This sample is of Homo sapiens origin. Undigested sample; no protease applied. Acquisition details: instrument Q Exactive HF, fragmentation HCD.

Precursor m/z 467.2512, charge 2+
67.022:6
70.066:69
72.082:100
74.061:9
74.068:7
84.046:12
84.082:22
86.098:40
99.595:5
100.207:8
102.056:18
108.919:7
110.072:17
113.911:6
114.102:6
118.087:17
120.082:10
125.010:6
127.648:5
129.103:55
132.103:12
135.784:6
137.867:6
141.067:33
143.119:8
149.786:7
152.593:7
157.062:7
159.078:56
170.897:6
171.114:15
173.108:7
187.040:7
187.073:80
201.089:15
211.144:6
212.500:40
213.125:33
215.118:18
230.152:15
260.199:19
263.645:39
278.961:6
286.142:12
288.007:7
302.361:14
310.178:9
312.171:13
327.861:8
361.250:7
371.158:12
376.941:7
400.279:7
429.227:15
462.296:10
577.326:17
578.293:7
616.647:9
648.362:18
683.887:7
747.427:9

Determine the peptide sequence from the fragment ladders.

Converting the precursor at m/z 467.2512 (2+) to neutral mass gives 932.488 Da.

y-ion series, C-terminus onward, starting at 19.018 (water plus a proton):
y1 132.103: +113.085 = L/I
y2 260.199: +128.096 = K
y3 361.250: +101.051 = T
y4 462.296: +101.046 = T
y5 577.326: +115.030 = D
y6 648.362: +71.036 = A
y7 747.427: +99.065 = V
What remains between the final y ion and the whole peptide (MH+)? 186.07 = a gap consistent with W, or A + D, or E + G

b ladder as read from the N-terminus, with a proton (1.007) as the base:
b? 187.073: +186.066 = a gap consistent with W, or A + D, or E + G
b? 286.142: +99.069 = V

Reading, N- to C-terminus: <186.066>VADTTKL (unresolved stretches are given as masses). Read L as L or I.

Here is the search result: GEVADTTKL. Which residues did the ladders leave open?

186.066: GE, 186.064 by calculation
Whole peptide: calculated 932.481 Da, measured 932.488.

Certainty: 99%
Explained peaks: 132.103 y1 | 260.199 y2 | 361.250 y3 | 462.296 y4 | 577.326 y5 | 648.362 y6 | 747.427 y7 | 187.073 b2 | 286.142 b3 | 159.078 a2 | 72.082 Imm-V | 74.061 Imm-T | 84.046 Imm-E-18 | 84.082 Imm-K-17 | 86.098 Imm-L/I | 102.056 Imm-E